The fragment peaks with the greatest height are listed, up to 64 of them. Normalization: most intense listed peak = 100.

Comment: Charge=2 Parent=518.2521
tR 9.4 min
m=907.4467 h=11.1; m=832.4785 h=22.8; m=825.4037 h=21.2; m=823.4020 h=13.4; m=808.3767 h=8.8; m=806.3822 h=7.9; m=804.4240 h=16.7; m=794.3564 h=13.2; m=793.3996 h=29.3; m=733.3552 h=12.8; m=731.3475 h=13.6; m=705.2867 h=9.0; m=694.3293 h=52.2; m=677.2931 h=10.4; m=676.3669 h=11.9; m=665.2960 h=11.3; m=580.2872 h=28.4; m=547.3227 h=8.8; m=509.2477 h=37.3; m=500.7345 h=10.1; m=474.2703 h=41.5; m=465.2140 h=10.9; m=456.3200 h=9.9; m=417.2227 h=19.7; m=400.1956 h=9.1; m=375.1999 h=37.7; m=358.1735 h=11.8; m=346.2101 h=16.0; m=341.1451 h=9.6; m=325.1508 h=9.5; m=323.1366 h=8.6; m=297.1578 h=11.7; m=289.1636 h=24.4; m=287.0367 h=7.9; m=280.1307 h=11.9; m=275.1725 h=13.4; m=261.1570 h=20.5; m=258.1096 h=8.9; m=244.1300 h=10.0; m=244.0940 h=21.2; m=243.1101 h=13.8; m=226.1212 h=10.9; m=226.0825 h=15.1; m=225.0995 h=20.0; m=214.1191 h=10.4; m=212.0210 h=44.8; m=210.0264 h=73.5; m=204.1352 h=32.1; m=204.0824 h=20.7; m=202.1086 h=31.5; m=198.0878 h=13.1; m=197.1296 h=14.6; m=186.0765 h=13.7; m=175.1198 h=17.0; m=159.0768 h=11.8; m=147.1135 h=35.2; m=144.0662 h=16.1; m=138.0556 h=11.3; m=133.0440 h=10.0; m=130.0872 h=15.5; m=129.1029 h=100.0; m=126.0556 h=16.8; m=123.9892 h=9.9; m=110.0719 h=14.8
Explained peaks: y1 (175.1198) | b2-H2O (225.0995) | b2-NH3 (226.0825) | b2 (243.1101) | y3 (289.1636) | b3-NH3 (325.1508) | y4-NH3 (400.1956) | y4 (417.2227) | prec-H2O 2+ (509.2477) | y5 (580.2872) | y6 (694.3293) | y7 (793.3996) | y8 (907.4467)
Possible identities:
1. QNVNYQGGR	very high, 99%
Molecular formula: C42H66N16O15 | Error: +0.3 ppm | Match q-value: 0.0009 | Source protein: Ubiquitin-associated domain-containing protein 2 (UBAC2, Q8NBM4) | Taxon: Homo sapiens | Residues the ladder does not order: none

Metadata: The sample was obtained from Homo sapiens. Sample details: strain: 293T; material: cell lysate; genotype: FLAG-DDHD2 overexpression; treatment: oleic acid; extract: anti-FLAG immunoprecipitation. Protease for the digest: trypsin. Data were collected with HCD fragmentation on Orbitrap Fusion Lumos.